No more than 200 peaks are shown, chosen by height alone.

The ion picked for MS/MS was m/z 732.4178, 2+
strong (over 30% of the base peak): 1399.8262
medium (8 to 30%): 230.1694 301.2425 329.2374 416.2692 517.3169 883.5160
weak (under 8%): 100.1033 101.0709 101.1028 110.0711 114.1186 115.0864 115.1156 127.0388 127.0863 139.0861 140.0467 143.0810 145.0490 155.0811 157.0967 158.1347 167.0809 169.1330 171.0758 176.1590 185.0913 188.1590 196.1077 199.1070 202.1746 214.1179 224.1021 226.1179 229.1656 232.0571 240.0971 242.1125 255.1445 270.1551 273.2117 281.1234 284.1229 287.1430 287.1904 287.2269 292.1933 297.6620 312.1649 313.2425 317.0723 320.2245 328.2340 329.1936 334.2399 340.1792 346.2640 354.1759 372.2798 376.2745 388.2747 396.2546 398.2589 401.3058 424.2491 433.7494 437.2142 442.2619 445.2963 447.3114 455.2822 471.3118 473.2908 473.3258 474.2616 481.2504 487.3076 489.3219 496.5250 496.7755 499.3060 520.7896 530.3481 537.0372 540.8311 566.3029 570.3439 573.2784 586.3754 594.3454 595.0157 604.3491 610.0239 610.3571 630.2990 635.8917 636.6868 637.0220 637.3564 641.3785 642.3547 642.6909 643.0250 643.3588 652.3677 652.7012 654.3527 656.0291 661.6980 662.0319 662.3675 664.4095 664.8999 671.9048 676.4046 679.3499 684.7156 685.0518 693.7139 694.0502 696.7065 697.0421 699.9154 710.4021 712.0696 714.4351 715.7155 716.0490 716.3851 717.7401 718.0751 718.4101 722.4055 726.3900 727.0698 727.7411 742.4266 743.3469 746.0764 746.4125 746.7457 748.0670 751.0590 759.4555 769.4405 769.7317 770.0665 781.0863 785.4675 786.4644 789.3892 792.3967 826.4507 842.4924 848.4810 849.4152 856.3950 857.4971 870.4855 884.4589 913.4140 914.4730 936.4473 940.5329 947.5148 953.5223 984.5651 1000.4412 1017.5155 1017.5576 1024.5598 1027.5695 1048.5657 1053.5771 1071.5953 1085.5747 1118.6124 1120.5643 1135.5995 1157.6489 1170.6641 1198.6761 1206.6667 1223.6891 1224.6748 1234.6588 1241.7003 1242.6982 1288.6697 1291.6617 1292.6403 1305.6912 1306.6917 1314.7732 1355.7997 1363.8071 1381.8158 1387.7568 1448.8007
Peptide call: [TMT6plex]-VSTPQQM[Oxidation]AK[TMT6plex] (confidence 0.99)
Modified residues: a TMT 6/10/11-plex tag on the N-terminus, oxidation on M7 and a TMT 6/10/11-plex tag on K9
Theoretical neutral mass: 1462.8219 Da
Precursor mass error: -0.6 ppm
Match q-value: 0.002
Fragment annotation: 230.17 whole tag; 883.52 y6-CH4SO; 517.32 b3; 329.24 b1; 301.24 a1; 416.27 b2; 1071.60 y8-CH4SO; 376.27 y1; 447.31 y2; 530.35 y3-CH4SO; 489.32 a3; 947.51 y6; 870.49 b6; 984.57 y7-CH4SO; 499.31 b3-H2O; 842.49 a6; 742.43 b5; 1135.60 y8; 1024.56 b8-CH4SO; 953.52 b7-CH4SO; 442.26 y6-CH4SO^2+; 354.18 int. PQQ; 474.26 y6^2+; 786.46 y5-CH4SO; 388.27 a2; 714.44 a5; 722.41 y4; 594.35 y3; 1048.57 y7; 398.26 b2-H2O; 101.07 Imm-Q; 1017.52 b7

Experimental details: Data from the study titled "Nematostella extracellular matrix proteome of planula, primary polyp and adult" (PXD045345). The analysed material came from Nematostella vectensis. Sample details: material: decellularized mesoglea (extracellular matrix). The enzyme used for digestion was trypsin. The mass spectrometer used for acquisition was Q Exactive.